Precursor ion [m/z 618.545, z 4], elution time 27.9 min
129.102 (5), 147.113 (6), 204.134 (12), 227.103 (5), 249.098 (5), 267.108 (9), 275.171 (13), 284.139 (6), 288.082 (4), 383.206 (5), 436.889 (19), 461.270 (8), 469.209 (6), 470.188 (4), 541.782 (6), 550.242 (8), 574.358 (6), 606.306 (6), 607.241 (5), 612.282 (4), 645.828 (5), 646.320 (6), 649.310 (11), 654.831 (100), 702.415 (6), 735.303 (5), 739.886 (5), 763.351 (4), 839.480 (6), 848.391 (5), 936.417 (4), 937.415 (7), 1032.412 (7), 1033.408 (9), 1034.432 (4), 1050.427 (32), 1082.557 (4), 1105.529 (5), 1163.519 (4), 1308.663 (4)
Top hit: EHPWVNDDGLPENEHQLSVAGK (confidence 99%)
Explained intensity: 90%; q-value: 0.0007; Protein's organism: Homo sapiens; Termini: one end was not made by the enzyme; Residues whose order the peaks leave open: E1-H2, P3-W4, N13-E14, S18-V19
Peak assignments:
m/z 147.113: y1+
m/z 204.134: y2+
m/z 275.171: y3+
m/z 461.270: y5+
m/z 574.358: y6+
m/z 702.415: y7+
m/z 839.480: y8+
m/z 1082.557: y10+
m/z 541.782: y10++
m/z 606.306: y11++
m/z 1308.663: y12+
m/z 654.831: y12++
m/z 436.889: y12+++
m/z 739.886: y14++
m/z 267.108: b2+
m/z 550.242: b4+
m/z 649.310: b5+
m/z 763.351: b6+
m/z 1050.427: b9+
m/z 1163.519: b10+
m/z 129.102: y1-H2O+
m/z 645.828: y12-H2O++
m/z 646.320: y12-NH3++
m/z 249.098: b2-H2O+
m/z 1032.412: b9-H2O+
m/z 1033.408: b9-NH3+
m/z 227.103: int(PE)
m/z 284.139: int(PW)
m/z 288.082: int(DDG)
m/z 383.206: int(PWV)
m/z 470.188: int(PENE)
m/z 612.282: int(PWVND)
m/z 735.303: int(PENEHQ)

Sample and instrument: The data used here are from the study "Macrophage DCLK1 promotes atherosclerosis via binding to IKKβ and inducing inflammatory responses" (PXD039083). The sample derives from Homo sapiens. Experimental condition: strain: HEK293T; material: cell lysate immunoprecipitate; genotype: Flag-DCLK1 overexpression; extract: co-immunoprecipitation. Digestion was done with trypsin. Acquisition: HCD on Q Exactive Plus.